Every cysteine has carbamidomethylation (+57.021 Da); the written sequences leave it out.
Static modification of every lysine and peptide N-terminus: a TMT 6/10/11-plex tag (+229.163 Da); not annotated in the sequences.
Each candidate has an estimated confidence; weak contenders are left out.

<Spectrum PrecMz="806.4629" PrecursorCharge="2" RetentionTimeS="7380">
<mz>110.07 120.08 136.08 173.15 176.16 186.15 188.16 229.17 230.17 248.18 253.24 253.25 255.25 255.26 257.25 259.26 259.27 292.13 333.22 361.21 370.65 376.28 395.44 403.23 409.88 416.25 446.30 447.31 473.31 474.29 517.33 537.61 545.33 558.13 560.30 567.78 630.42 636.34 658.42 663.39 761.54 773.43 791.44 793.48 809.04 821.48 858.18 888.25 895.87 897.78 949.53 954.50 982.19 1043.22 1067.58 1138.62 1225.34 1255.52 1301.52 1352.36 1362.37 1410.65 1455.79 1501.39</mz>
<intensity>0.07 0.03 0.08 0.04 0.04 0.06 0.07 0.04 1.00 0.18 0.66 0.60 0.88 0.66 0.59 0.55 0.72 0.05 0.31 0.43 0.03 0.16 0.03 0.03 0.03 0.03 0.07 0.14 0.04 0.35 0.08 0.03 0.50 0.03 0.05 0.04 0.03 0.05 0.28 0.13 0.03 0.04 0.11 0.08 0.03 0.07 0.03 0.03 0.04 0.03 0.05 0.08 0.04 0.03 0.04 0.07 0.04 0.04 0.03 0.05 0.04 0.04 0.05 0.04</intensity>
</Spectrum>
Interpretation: MLALYQSEAK - high, 99%
Mods: only the fixed ones
Mass error: +0.3 ppm
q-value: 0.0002
Organism: Mytilus galloprovincialis
Matched peaks: 376.28: y1, 447.31: y2, 663.39: y4, 791.44: y5, 954.50: y6, 1067.58: y7, 1138.62: y8, 361.21: b1, 474.29: b2, 545.33: b3, 658.42: b4, 821.48: b5, 949.53: b6, 773.43: y5-H2O, 333.22: a1, 446.30: a2, 517.33: a3, 630.42: a4, 793.48: a5, 136.08: Imm-Y, 230.17: tag ion

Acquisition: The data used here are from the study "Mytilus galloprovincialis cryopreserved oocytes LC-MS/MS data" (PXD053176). The sample derives from Mytilus galloprovincialis. The sample: material: oocytes; multiplexed conditions: seawater control, DMSO 1.5 M, ethylene glycol 1.5 M, each cryoprotectant with flash freezing or monitored slow freezing; fraction: 7. Digestion was done with trypsin. Instrument: LTQ Orbitrap Elite.